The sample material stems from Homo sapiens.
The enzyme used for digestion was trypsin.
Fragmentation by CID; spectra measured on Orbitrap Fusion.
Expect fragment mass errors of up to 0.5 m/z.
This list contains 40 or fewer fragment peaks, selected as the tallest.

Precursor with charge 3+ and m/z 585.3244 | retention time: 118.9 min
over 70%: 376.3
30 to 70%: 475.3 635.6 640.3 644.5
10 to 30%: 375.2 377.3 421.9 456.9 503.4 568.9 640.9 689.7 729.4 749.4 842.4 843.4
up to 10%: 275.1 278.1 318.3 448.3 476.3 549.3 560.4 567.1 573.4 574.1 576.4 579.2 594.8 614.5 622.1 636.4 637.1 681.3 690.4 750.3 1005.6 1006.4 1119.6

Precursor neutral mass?
Neutral mass: 1752.951 Da; formula: (m/z − 1.00728) × 3.

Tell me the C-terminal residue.
Lysine, written K.

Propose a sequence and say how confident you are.
- [+229.1629]-EGVVDIYNC[+57.0215]VK[+229.1629]	99%

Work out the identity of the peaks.
318.3 is y3²⁺; 375.2 is y4²⁺; 376.3 is y1; 377.3 is y1 M+1; 421.9 is b6²⁺; 456.9 is y5²⁺; 475.3 is y2; 476.3 is y2 M+1; 503.4 is b7²⁺; 560.4 is b8²⁺; 614.5 is b4; 635.6 is y3; 636.4 is y3 M+1; 640.3 is b9²⁺; 681.3 is b10-H2O²⁺ or b10-NH3²⁺; 689.7 is b10²⁺ or y10-H2O²⁺; 729.4 is b5; 749.4 is y4; 750.3 is y4 M+1; 842.4 is b6; 843.4 is b6 M+1; 1005.6 is b7; 1006.4 is b7 M+1; 1119.6 is b8

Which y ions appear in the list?
y1, y2, y3, y4 and y5.

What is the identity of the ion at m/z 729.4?
The ion at m/z 729.4 is b5, corresponding to the first 5 residues (EGVVD), charge 1+.

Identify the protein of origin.
Receptor-type tyrosine-protein phosphatase kappa (PTPRK, Q15262), residues 1105 to 1115; the same sequence is also encoded elsewhere (other genes: 1).